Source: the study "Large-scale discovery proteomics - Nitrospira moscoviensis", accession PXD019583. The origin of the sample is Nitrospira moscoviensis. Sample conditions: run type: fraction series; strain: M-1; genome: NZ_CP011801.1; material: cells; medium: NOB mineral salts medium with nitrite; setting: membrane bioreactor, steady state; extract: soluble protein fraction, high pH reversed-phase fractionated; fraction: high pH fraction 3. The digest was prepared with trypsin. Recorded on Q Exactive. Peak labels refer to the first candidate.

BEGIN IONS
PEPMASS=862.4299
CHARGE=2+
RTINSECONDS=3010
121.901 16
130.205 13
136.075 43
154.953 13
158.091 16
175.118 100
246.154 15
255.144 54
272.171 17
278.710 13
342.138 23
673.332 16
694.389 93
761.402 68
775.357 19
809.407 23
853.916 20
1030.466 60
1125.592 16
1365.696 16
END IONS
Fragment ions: 175.118 y1, 246.154 y2, 694.389 y6, 809.407 y7, 1365.696 y12, 761.402 y13(2+), 1030.466 b9, 158.091 y1-NH3, 342.138 b3-NH3, 853.916 prec-NH3(2+), 136.075 immonium Y
Suggested sequence: SDRLENTVDYATIAR
Certainty: probable, 90%
Other possibilities: -
Mods: none
Precursor mass error: -4.9 ppm
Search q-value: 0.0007
Source protein: 7,8-dihydroneopterin aldolase (NITMOv2_1436, A0A0K2GA86)
Protein's organism: Nitrospira moscoviensis